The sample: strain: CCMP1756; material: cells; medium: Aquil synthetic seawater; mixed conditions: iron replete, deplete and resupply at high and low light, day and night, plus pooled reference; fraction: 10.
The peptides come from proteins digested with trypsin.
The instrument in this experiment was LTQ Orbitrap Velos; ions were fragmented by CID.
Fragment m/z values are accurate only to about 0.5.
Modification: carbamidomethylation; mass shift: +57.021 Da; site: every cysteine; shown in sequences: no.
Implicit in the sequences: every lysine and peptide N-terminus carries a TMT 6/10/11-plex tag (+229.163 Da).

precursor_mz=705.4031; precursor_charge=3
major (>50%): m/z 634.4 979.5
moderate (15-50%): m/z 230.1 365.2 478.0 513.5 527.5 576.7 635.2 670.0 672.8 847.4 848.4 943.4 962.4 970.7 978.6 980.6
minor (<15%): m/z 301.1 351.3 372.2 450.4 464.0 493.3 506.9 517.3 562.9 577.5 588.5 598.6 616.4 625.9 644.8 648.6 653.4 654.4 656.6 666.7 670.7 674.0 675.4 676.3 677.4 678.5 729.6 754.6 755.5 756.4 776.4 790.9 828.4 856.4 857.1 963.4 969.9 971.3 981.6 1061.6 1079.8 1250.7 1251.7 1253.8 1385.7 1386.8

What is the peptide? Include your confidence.
AAKPQVVDATSAGGLDR 99%

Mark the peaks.
- b1, 301.1
- b3^2, 365.2
- b2, 372.2
- b5^2, 478.0
- y5, 517.3
- b6^2, 527.5
- b7^2, 576.7
- y6, 588.5
- b8^2, 634.4
- y13^2, 644.8
- b9^2, 670.0
- y7, 675.4
- b3, 729.6
- y8, 776.4
- b13^2, 828.4
- y9, 847.4
- y9 13C, 848.4
- b14^2, 856.4
- y10, 962.4
- y10 13C, 963.4
- b16^2, 970.7
- y11, 1061.6
- b8-17, 1250.7
- b8-17 13C, 1251.7
- y14, 1385.7
- y14 13C, 1386.8

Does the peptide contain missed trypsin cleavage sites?
Missed cleavages: none.

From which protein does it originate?
Fe2OG dioxygenase domain-containing protein (PCAL00307_LOCUS5569, A0A7S4E5C1), residues 111 to 127.

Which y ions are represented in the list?
y5, y6, y7, y8, y9, y10, y11, y13 and y14.